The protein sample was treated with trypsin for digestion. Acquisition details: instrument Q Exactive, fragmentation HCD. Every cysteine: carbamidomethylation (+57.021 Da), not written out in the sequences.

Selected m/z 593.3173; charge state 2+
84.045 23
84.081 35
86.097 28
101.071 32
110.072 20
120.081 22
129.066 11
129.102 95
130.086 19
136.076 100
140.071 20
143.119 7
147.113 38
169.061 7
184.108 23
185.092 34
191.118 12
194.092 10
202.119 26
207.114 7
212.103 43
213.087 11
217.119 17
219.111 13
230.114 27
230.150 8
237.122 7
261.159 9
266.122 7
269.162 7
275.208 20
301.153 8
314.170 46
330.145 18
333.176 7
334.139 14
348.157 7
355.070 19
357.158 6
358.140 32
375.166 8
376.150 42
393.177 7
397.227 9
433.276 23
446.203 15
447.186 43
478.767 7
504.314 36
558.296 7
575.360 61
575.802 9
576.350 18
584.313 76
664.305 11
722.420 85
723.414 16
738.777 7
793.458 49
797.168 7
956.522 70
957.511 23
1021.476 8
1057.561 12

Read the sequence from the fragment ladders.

Precursor m/z 593.3173 at 2+ works out to 1184.620 Da neutral mass.

From a start of water plus a proton (19.018), the y ions read from the C-terminal end:
y1 147.113: +128.095 = K
y2 275.208: +128.095 = K
y4 433.276: +158.068 = a mass that would fit A + S, or G + T
y5 504.314: +71.038 = A
y6 575.360: +71.046 = A
y7 722.420: +147.060 = F
y8 793.458: +71.038 = A
y9 956.522: +163.064 = Y
y10 1057.561: +101.039 = T
Intact peptide (MH+) less the final y ion: 128.07 = Q

With a proton (1.007) as the starting point, the b ladder from the N-terminus reads:
b2 230.114: +229.107 = a mass that would fit Q + T
b3 393.177: +163.063 = Y

Combined: QTYAFAA[158.068 Da]KK. These steps give only the mass of each gap.

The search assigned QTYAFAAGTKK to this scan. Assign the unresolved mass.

GT weighs 158.069, for the gap of 158.068.
Its calculated mass is 1184.619 Da, and the precursor gives 1184.620.

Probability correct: 99%
Peaks accounted for: Q-NH3 immonium = 84.05, K-NH3 immonium = 84.08, a1 = 101.07, F immonium = 120.08, int(AG) = 129.07, y1-H2O = 129.10, y1-NH3 = 130.09, Y immonium = 136.08, y1 = 147.11, int(AF-CO) = 191.12, a2 = 202.12, b2-H2O = 212.10, b2-NH3 = 213.09, int(AF) = 219.11, b2 = 230.11, int(TK) = 230.15, y2 = 275.21, int(AAGT) = 301.15, b3-H2O = 375.17, b3-NH3 = 376.15, b3 = 393.18, y4 = 433.28, b4-H2O = 446.20, b4-NH3 = 447.19, y9^2 = 478.77, y5 = 504.31, y6 = 575.36, parent-H2O^2 = 584.31, b6-H2O = 664.31, y7 = 722.42, y8 = 793.46, y9 = 956.52, y10 = 1057.56